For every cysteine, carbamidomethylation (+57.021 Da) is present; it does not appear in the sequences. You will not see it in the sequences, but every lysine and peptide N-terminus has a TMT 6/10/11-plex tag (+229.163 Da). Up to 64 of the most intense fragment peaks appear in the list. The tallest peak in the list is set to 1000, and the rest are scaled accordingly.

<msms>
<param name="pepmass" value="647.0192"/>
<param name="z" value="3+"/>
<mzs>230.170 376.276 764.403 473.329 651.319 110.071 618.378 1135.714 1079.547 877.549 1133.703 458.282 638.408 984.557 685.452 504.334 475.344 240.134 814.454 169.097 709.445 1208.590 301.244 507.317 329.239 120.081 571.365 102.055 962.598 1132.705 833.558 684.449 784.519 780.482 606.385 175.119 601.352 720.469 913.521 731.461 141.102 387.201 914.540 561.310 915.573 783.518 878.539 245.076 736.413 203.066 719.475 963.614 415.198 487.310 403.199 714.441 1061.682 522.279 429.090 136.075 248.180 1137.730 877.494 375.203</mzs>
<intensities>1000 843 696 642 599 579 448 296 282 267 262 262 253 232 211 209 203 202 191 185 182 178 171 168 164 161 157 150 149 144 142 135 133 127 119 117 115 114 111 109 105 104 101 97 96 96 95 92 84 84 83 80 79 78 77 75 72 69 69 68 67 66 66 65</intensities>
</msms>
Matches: {"EYELLSDELNQK": "confident"}
Mods: only the fixed ones; Monoisotopic mass: 1938.0352 Da; Backbone bonds with an ion: 9 of 11; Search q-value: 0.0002; Protein: Kinesin-1 heavy chain (Kif5b, Q2PQA9); Protein positions: 515-526; Protein's organism: Rattus norvegicus; Precursor neutral mass: 1938.036 Da
Peak labels: 102.055 immonium E, 136.075 immonium Y, 230.170 intact tag, 376.276 y1, 487.310 y2-NH3, 504.334 y2, 522.279 b2, 601.352 y3-NH3, 618.378 y3, 651.319 b3, 714.441 y4-NH3, 731.461 y4, 736.413 a4, 764.403 b4, 877.494 b5, 1079.547 b7, 1208.590 b8

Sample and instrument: The sample is from Rattus norvegicus. Experimental condition: strain: INS-1E; material: cell lysate; medium: Krebs-Ringer bicarbonate HEPES buffer; multiplexed conditions: high glucose 16.7 mM and low glucose 2.5 mM at 5, 30 and 60 min. The digesting enzyme was trypsin. Acquisition was done on LTQ Orbitrap Elite.